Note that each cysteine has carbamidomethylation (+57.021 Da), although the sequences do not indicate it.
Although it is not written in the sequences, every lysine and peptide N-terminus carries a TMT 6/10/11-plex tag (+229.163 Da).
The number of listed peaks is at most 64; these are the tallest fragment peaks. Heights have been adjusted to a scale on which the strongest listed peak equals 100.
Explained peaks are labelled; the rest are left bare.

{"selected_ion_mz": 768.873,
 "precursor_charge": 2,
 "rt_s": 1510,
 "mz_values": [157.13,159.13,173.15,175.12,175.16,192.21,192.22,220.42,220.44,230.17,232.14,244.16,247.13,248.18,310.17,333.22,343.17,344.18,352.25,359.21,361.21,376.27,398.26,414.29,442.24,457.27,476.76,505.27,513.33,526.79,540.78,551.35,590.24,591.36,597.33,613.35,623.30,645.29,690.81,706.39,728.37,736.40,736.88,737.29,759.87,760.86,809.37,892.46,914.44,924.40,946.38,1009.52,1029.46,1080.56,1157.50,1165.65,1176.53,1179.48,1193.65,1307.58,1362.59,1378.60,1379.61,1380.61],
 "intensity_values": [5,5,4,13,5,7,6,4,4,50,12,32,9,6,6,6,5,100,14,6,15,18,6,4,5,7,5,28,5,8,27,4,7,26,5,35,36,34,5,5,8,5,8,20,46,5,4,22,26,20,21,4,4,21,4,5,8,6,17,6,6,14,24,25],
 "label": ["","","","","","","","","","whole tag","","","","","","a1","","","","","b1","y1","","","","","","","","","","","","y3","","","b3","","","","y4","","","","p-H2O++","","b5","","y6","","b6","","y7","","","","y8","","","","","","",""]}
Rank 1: MFDGEDSQK plus a sodium ion in place of a proton (+21.982 Da), site not determined - 90%
From protein: Glycine betaine/L-proline ABC transporter substrate-binding protein ProX (proX, A0A6P1ZF96); Organism: Oceanidesulfovibrio marinus

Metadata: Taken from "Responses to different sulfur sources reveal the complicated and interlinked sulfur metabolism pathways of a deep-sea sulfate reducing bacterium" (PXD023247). The sample under study is from Oceanidesulfovibrio marinus. The sample: run type: fraction series; strain: CS1; material: cells. The peptides come from proteins digested with trypsin. Spectra were recorded on Q Exactive Plus using HCD fragmentation.